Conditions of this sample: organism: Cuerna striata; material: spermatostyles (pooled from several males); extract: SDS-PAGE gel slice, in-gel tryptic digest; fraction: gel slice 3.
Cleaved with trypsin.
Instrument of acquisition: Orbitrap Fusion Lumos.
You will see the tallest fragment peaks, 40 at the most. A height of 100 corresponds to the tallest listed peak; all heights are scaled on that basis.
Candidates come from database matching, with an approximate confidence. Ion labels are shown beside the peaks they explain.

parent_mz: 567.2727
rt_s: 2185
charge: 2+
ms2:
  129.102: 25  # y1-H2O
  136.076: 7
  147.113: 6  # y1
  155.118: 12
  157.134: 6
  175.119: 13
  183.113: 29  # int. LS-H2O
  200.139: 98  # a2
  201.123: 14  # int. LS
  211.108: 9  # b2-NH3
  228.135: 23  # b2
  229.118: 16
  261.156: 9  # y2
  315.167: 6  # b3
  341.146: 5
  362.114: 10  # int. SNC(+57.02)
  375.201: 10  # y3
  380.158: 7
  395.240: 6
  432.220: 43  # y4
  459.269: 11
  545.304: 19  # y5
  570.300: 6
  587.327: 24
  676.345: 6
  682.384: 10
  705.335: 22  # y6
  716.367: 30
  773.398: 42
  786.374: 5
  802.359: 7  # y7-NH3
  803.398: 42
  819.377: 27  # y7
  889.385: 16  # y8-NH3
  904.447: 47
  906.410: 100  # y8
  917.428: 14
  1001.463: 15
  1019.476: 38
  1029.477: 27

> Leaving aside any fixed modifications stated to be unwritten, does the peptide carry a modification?
Yes. Mods: carbamidomethylation on C5.

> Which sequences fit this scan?
#1 NLSNC(+57.02)LGNNK (prob. 99%)
Probably mixed in: LDTSEQNGIR [z=2] - 175.119: y1; 229.118: b2; 459.269: y4; 587.327: y5; 716.367: y6; 803.398: y7; 904.447: y8; 1019.476: y9